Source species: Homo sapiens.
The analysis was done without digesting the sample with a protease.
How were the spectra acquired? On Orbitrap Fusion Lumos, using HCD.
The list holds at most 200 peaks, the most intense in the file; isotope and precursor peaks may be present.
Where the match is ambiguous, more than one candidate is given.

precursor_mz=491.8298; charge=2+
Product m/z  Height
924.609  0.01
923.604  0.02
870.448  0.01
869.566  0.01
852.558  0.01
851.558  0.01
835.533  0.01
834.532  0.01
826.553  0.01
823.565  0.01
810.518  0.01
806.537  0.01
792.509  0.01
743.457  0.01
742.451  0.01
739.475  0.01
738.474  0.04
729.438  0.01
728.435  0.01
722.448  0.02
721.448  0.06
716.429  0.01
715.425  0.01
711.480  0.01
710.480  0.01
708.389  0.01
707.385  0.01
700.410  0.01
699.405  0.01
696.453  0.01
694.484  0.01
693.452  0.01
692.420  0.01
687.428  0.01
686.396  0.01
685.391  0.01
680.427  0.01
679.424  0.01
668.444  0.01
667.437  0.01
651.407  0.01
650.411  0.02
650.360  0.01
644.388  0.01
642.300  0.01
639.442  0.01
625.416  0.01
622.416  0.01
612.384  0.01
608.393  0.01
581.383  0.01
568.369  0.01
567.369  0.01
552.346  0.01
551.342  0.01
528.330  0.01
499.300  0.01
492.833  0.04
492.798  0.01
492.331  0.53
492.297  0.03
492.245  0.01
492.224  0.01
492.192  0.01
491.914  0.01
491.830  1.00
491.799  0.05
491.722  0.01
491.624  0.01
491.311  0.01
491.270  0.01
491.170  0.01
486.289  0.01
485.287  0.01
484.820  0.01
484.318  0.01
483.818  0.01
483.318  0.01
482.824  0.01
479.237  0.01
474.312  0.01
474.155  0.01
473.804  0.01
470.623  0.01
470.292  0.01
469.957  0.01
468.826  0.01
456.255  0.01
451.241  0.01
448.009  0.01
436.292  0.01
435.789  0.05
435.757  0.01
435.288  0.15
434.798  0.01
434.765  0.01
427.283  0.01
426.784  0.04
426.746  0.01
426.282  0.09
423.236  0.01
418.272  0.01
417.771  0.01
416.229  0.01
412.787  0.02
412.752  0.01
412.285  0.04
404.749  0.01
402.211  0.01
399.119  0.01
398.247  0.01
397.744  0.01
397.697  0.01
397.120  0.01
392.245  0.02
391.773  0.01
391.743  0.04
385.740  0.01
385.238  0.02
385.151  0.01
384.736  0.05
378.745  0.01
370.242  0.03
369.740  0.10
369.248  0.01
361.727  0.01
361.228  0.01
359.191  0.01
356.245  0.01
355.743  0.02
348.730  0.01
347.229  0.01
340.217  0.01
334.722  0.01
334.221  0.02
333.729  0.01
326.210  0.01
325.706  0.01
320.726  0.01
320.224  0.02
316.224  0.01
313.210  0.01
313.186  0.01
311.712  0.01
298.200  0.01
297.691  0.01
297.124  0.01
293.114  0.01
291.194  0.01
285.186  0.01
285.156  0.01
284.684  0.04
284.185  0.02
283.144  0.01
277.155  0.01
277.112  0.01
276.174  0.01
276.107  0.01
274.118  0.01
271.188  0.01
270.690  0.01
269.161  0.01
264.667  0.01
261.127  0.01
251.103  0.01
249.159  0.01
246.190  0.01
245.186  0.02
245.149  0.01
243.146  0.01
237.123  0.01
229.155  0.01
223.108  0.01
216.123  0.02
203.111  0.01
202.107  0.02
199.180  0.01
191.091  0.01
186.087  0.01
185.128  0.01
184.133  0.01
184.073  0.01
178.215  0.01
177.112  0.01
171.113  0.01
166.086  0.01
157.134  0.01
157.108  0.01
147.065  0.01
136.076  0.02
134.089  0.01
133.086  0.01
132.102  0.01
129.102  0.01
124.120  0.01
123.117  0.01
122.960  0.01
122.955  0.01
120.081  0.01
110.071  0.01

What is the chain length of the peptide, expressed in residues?
Length: 9 residues.

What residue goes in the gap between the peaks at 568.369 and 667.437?
The residue mass of valine (V) is 99.068, which matches the gap of 99.068.

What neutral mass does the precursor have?
981.645 Da [(m/z − 1.00728) × 2].

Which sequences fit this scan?
RRLAAVALI
ID confidence: very high

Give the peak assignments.
132.102 -> y1; 157.134 -> LA-CO internal; 171.113 -> AV internal; 185.128 -> LA internal; 245.186 -> y2; 246.190 -> y2 13C; 276.174 -> b5-NH3^2; 313.186 -> AAVA internal; 313.210 -> b2; 316.224 -> y3; 325.706 -> b6-NH3^2; 326.210 -> b6-NH3^2 13C; 334.221 -> b6^2; 334.722 -> b6^2 13C; 361.228 -> b7-NH3^2; 361.727 -> b7-NH3^2 13C; 369.740 -> b7^2; 370.242 -> b7^2 13C; 417.771 -> b8-NH3^2; 418.272 -> b8-NH3^2 13C; 426.282 -> b8^2; 426.784 -> b8^2 13C; 427.283 -> b8^2 13C2; 482.824 -> parent-H2O^2; 483.318 -> parent-NH3^2; 483.818 -> parent-NH3^2 13C; 484.318 -> parent-NH3^2 13C2; 484.820 -> parent-NH3^2 13C3; 491.830 -> parent^2; 551.342 -> b5-NH3; 552.346 -> b5-NH3 13C; 568.369 -> b5; 639.442 -> a6; 650.411 -> b6-NH3; 667.437 -> b6; 668.444 -> b6 13C; 710.480 -> a7; 711.480 -> a7 13C; 721.448 -> b7-NH3; 722.448 -> b7-NH3 13C; 738.474 -> b7; 739.475 -> b7 13C; 823.565 -> a8; 826.553 -> y8; 834.532 -> b8-NH3; 835.533 -> b8-NH3 13C; 851.558 -> b8; 852.558 -> b8 13C

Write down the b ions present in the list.
b2, b5, b6, b7 and b8.

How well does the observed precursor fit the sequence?
By calculation the m/z is 491.8296, which means an error of +0.3 ppm.

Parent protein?
Ras GTPase-activating-like protein IQGAP1 (IQGAP1, P46940), residues 387 to 395.